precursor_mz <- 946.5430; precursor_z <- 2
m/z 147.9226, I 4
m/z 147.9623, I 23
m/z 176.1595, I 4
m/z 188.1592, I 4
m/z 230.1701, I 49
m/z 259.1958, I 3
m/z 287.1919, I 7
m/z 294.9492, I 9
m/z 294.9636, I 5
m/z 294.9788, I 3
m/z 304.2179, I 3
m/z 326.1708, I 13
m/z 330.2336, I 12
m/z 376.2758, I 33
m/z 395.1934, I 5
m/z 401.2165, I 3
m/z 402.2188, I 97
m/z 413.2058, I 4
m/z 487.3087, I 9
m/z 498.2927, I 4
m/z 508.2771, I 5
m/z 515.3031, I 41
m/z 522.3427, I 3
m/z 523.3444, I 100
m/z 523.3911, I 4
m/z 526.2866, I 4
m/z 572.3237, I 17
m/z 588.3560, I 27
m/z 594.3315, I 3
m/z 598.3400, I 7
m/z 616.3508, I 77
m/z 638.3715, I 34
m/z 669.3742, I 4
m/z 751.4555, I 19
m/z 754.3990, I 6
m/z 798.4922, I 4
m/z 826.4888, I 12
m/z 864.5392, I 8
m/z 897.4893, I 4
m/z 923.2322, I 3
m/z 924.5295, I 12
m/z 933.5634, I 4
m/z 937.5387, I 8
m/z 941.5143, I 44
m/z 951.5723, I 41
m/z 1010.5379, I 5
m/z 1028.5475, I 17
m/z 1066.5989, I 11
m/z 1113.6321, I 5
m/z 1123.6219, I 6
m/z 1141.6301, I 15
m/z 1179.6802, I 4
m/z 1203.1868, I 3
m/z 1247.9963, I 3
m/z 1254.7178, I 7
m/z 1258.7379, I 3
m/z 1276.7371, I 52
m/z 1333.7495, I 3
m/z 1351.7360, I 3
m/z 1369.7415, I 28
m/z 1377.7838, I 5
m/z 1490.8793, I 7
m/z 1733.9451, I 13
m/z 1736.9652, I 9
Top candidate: [TMT6plex]-GDLTPLDSLIDFK[TMT6plex] [near certain]
PTMs: a TMT 6/10/11-plex tag on the N-terminus and a TMT 6/10/11-plex tag on K13
Calculated mass: 1891.0708 Da
Mass error: +0.3 ppm
Explained intensity: 82%
Bond coverage: 12 of 12
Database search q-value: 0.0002
Source protein: Gasdermin A (GSDMA, A0A8C0NAQ1)
Residues: 19-31
Organism: Canis lupus
Measured neutral mass: 1891.071 Da
Fragment annotation:
m/z 147.9226, I 4, ion ?
m/z 147.9623, I 23, ion ?
m/z 176.1595, I 4, ion ?
m/z 188.1592, I 4, ion ?
m/z 230.1701, I 49, ion tag ion
m/z 259.1958, I 3, ion a1+
m/z 287.1919, I 7, ion b1+
m/z 294.9492, I 9, ion ?
m/z 294.9636, I 5, ion ?
m/z 294.9788, I 3, ion ?
m/z 304.2179, I 3, ion ?
m/z 326.1708, I 13, ion internal-PLD
m/z 330.2336, I 12, ion ?
m/z 376.2758, I 33, ion y1+
m/z 395.1934, I 5, ion ?
m/z 401.2165, I 3, ion ?
m/z 402.2188, I 97, ion b2+
m/z 413.2058, I 4, ion internal-PLDS
m/z 487.3087, I 9, ion a3+
m/z 498.2927, I 4, ion ?
m/z 508.2771, I 5, ion ?
m/z 515.3031, I 41, ion b3+
m/z 522.3427, I 3, ion ?
m/z 523.3444, I 100, ion y2+
m/z 523.3911, I 4, ion ?
m/z 526.2866, I 4, ion internal-PLDSL
m/z 572.3237, I 17, ion ?
m/z 588.3560, I 27, ion a4+
m/z 594.3315, I 3, ion ?
m/z 598.3400, I 7, ion b4-H2O+
m/z 616.3508, I 77, ion b4+
m/z 638.3715, I 34, ion y3+
m/z 669.3742, I 4, ion ?
m/z 751.4555, I 19, ion y4+
m/z 754.3990, I 6, ion ?
m/z 798.4922, I 4, ion a6+
m/z 826.4888, I 12, ion b6+
m/z 864.5392, I 8, ion y5+
m/z 897.4893, I 4, ion ?
m/z 923.2322, I 3, ion ?
m/z 924.5295, I 12, ion ?
m/z 933.5634, I 4, ion y6-H2O+
m/z 937.5387, I 8, ion prec-H2O++
m/z 941.5143, I 44, ion b7+
m/z 951.5723, I 41, ion y6+
m/z 1010.5379, I 5, ion b8-H2O+
m/z 1028.5475, I 17, ion b8+
m/z 1066.5989, I 11, ion y7+
m/z 1113.6321, I 5, ion a9+
m/z 1123.6219, I 6, ion b9-H2O+
m/z 1141.6301, I 15, ion b9+
m/z 1179.6802, I 4, ion y8+
m/z 1203.1868, I 3, ion ?
m/z 1247.9963, I 3, ion ?
m/z 1254.7178, I 7, ion b10+
m/z 1258.7379, I 3, ion ?
m/z 1276.7371, I 52, ion y9+
m/z 1333.7495, I 3, ion ?
m/z 1351.7360, I 3, ion b11-H2O+
m/z 1369.7415, I 28, ion b11+
m/z 1377.7838, I 5, ion y10+
m/z 1490.8793, I 7, ion y11+
m/z 1733.9451, I 13, ion ?
m/z 1736.9652, I 9, ion ?

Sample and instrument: The origin of the sample is Canis lupus familiaris. Sample details: strain: MDCK-II. Protease for the digest: trypsin. Tandem mass spectra were obtained on Orbitrap Fusion Lumos.